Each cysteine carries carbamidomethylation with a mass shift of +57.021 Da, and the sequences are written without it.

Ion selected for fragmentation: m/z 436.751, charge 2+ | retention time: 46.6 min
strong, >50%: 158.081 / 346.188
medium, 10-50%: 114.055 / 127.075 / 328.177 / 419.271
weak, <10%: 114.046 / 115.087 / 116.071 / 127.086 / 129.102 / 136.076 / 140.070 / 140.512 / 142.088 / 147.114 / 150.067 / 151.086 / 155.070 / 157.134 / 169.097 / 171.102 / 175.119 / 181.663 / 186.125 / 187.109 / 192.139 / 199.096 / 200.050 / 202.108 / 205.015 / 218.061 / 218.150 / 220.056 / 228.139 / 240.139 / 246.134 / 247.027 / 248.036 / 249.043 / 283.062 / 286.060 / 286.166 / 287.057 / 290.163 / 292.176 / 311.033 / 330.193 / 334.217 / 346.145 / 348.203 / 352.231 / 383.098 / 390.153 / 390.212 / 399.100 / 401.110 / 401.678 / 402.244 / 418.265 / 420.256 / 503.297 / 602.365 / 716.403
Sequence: GVNVLNTR [very likely, 90%]
Modifications: none; Formula: C36H65N13O12; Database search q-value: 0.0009; Protein: Conserved protein (Rv2315c, P71897); Residues: 493-500; Organism: Mycobacterium tuberculosis; Measured neutral mass: 871.487 Da; Order not fixed by the main ion series: G1-V2, N6-T7
Matched peaks:
175.12 → y1
390.21 → y3
503.30 → y4
602.37 → y5
716.40 → y6
129.10 → a2

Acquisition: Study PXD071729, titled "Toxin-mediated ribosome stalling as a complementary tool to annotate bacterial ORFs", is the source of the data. The sample derives from Mycobacterium tuberculosis H37Rv. Peptides were produced with trypsin as the protease. The instrument in this experiment was Orbitrap Eclipse.